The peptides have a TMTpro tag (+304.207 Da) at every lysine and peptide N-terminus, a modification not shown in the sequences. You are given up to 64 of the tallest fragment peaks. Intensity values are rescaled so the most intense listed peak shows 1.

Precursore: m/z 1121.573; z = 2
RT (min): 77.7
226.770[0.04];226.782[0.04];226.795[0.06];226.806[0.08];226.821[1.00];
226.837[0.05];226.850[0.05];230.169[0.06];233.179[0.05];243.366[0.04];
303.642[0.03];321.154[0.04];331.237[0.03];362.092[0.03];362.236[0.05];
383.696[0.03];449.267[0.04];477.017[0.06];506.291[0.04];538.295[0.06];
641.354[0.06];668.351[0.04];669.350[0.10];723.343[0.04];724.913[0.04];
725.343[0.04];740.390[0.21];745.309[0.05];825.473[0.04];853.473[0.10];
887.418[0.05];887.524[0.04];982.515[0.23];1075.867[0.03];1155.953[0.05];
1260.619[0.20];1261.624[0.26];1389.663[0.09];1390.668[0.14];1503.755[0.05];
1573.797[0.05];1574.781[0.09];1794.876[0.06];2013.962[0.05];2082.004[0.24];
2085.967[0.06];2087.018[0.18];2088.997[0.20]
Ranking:
  GSGYAIEPLYGYETVYR	99%
Theoretical neutral mass: 2241.1278 Da
Matched intensity: 38%
Backbone bonds with an ion: 9 of 16
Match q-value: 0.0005
From protein: Uncharacterized protein (Bd2043, Q6MLG8)
Observed mass: 2241.131 Da
Assigned peaks: 538.295 is y_4+, 887.418 is y_7+, 1260.619 is y_10+, 1389.663 is y_11+, 1573.797 is y_13+, 362.236 is b_1+, 449.267 is b_2+, 506.291 is b_3+, 669.350 is b_4+, 740.390 is b_5+, 853.473 is b_6+, 982.515 is b_7+, 321.154 is y_2-NH3+, 641.354 is a_4+, 825.473 is a_6+, 1261.624 is y_10+ isotope, 1390.668 is y_11+ isotope

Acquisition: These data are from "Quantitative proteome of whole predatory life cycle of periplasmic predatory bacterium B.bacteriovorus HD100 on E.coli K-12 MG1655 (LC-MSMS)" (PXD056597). Sample source (organism): Bdellovibrio bacteriovorus HD100. Sample conditions: strain: HD100 and K-12 MG1655; material: cell pellet; genotype: wild type; medium: Ca/HEPES buffer. The peptides come from proteins digested with trypsin. Data acquired on Orbitrap Fusion Lumos.